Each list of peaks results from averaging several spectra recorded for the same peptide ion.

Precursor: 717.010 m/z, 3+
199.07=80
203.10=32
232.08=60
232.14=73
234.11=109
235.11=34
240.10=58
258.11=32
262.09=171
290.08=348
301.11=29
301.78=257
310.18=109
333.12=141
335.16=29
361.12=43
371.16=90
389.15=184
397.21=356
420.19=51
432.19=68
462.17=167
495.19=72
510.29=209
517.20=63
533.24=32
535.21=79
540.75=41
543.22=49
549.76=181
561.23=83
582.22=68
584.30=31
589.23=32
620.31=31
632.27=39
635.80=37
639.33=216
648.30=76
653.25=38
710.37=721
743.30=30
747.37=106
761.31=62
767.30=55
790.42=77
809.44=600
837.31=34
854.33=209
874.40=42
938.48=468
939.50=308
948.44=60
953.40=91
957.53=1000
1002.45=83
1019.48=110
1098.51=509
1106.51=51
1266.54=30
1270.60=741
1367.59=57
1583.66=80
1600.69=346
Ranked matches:
#1 S[+79.9663]AWVRAKTAC[+57.0215]EVAEISYK - 98%
Mods: phosphorylation on S1 and carbamidomethylation on C10; Cleavages seen: 9 of 17
What each peak is:
  232.08 internal AC[+57.0215]
  262.09 internal C[+57.0215]E-CO
  290.08 internal C[+57.0215]E
  310.18 y2+
  333.12 internal TAC[+57.0215]
  361.12 internal AC[+57.0215]E
  389.15 internal C[+57.0215]EV
  397.21 y3+
  462.17 internal TAC[+57.0215]E
  510.29 y4+
  540.75 y9-H2O++
  549.76 y9++
  635.80 y11++
  639.33 y5+
  710.37 y6+
  809.44 y7+
  938.48 y8+
  939.50 y8+ 13C
  1098.51 y9+
  1270.60 y11+

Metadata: The sample was sourced from Escherichia coli. Ions fragmented via HCD.